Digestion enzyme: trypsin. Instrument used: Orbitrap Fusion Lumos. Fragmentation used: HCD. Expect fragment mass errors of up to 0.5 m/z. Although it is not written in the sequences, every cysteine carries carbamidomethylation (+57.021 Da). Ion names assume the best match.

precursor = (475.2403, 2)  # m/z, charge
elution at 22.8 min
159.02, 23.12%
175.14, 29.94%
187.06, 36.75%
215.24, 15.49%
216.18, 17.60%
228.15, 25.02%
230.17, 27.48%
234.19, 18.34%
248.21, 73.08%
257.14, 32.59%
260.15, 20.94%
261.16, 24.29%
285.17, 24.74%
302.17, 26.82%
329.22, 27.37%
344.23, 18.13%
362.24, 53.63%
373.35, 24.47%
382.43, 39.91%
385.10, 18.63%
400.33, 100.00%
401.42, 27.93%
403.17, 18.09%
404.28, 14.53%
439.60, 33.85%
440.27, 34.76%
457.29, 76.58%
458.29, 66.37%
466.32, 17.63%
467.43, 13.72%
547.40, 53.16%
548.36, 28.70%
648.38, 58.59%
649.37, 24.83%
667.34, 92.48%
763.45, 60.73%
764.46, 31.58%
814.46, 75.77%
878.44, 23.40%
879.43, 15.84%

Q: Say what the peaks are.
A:
ion	m/z
a2	159.02
y1	175.14
b2	187.06
b3	302.17
y6-H2O++	373.35
y6++	382.43
b4-H2O	385.10
y3	400.33
y3 isotope	401.42
b4	403.17
precursor-H2O++	466.32
y4	547.40
y5	648.38
y5 isotope	649.37
y6	763.45
y6 isotope	764.46
y7	878.44
y7 isotope	879.43

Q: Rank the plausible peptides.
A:
#1 ADDTFPKR - 99%